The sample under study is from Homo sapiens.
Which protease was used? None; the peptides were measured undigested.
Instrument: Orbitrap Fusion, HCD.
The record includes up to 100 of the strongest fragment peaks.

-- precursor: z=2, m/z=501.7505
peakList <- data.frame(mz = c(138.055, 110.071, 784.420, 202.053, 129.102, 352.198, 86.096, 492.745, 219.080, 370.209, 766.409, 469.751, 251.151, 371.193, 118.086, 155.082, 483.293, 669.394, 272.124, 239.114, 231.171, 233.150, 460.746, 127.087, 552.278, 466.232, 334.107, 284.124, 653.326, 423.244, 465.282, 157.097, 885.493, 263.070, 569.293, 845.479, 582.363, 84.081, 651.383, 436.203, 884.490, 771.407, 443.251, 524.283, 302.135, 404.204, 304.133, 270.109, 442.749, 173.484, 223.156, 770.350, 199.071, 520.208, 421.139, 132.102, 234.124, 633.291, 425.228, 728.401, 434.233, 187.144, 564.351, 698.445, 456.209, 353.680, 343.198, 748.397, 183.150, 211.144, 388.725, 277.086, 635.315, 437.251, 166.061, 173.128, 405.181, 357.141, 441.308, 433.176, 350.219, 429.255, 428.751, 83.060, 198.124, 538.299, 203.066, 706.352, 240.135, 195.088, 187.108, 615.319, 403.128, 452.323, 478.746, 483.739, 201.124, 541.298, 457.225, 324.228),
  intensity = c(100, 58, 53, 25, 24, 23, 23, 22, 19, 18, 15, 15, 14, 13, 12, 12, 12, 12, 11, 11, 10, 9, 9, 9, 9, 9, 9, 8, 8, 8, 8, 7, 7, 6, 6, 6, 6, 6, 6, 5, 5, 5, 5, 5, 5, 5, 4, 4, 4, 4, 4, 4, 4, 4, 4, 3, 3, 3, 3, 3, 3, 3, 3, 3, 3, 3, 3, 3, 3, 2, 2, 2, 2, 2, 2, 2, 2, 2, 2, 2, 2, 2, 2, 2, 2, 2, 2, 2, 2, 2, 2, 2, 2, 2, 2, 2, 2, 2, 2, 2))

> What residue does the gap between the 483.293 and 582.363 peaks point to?
The observed gap, 99.070, agrees with the residue mass of valine (V), 99.068.

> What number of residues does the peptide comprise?
9 amino acid residues.

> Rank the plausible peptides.
AM[Oxidation]DSVLHTL (prob. 99%)

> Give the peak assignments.
immonium L/I 86.096
immonium H 110.071
y(1) 132.102
b(2)-CH4SO 155.082
internal SV 187.108
internal DS 203.066
b(2) 219.080
internal LH-CO 223.156
y(2) 233.150
internal HT 239.114
internal LH 251.151
internal M[Oxidation]D 263.070
b(3)-CH4SO 270.109
internal DSV-H2O 284.124
internal DSV 302.135
b(3) 334.107
internal VLH 350.219
y(3)-H2O 352.198
b(4)-CH4SO 357.141
y(3) 370.209
b(4)-H2O 403.128
b(4) 421.139
y(8)-CH4SO++ 434.233
b(8)++ 436.203
internal SVLH 437.251
b(5)-CH4SO 456.209
y(8)-H2O++ 457.225
y(4)-H2O 465.282
y(8)++ 466.232
prec-CH4SO++ 469.751
y(4) 483.293
prec-H2O++ 492.745
b(5) 520.208
y(5)-H2O 564.351
b(6)-CH4SO 569.293
y(5) 582.363
b(6) 633.291
y(6)-H2O 651.383
y(6) 669.394
b(7)-CH4SO 706.352
y(7)-H2O 766.409
b(7) 770.350
y(7) 784.420

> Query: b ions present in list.
b2, b3, b4, b5, b6, b7 and b8.

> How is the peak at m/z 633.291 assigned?
Assignment for m/z 633.291: b(6), i.e. the first 6 residues (AMDSVL), charge 1+.